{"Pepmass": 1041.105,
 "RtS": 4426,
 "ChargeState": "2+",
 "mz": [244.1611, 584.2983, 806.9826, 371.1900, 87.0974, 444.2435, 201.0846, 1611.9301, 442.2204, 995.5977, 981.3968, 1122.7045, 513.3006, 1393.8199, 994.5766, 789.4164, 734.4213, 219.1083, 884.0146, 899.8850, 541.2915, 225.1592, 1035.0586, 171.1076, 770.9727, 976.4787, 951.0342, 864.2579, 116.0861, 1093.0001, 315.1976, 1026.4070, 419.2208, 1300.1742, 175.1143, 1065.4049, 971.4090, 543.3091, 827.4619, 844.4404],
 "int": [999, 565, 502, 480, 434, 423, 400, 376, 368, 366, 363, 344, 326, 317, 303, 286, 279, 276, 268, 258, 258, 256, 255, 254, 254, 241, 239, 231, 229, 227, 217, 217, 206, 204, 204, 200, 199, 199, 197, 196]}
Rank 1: VAEAVAFTAVKPQLLVEAPK
Confidence in the match: 99%
Close rivals: none close
Formula: C97H161N23O27; Bonds covered: 11 of 19; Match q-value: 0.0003; Protein: VOC domain-containing protein (L484_015849, W9RDZ4); Residues: 14-33; Neutral mass: 2080.195 Da; Stretches of unproven order: V1-A4, A9-V10, P12-L15, P19-K20
Ion assignments: y(2) at 244.16; y(3) at 315.20; b(4) at 371.19; y(4) at 444.24; a(6) at 513.30; b(6) at 541.29; y(5) at 543.31; y(14)++ at 770.97; b(8) at 789.42; b(17)++ at 884.01; y(9) at 994.58; y(10) at 1122.70; y(13) at 1393.82; y(15) at 1611.93

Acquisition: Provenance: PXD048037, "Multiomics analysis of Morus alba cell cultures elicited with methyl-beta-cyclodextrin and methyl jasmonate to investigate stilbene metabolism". The sample was prepared from Morus alba. The proteins were cleaved with trypsin. Mass spectrometer: 6550 iFunnel Q-TOF LC/MS. Fragmentation method: CID.